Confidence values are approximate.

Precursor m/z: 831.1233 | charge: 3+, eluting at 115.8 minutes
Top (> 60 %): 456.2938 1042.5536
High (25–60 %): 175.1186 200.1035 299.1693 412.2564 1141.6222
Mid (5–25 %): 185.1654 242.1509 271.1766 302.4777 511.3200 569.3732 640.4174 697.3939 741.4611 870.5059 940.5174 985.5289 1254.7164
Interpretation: GAAVLVGEPGSWLLVGDETAIPAIR
Reliability: 99%
Modified residues: none; Molecular formula: C113H183N29O34; Calculated mass: 2490.3482 Da; Error: -0.1 ppm; Intensity explained: 95%; Bonds covered: 15 of 24; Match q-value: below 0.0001; Precursor neutral mass: 2490.348 Da; Residues the ladder does not order: G1-A3, G7-E8, P9-L13, P22-I24
Matched peaks: 175.12 [y1]; 200.10 [b3]; 242.15 [int(AAV)]; 271.18 [y2-NH3]; 299.17 [b4]; 412.26 [b5]; 456.29 [y4]; 511.32 [b6]; 569.37 [y5]; 640.42 [y6]; 697.39 [b8]; 741.46 [y7]; 870.51 [y8]; 985.53 [y9]; 1042.55 [y10]; 1141.62 [y11]; 1254.72 [y12]

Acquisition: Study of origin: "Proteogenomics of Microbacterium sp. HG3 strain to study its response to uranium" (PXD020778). The material is from Microbacterium sp. Peptides were produced with trypsin as the protease. The measurements were made on Q Exactive HF.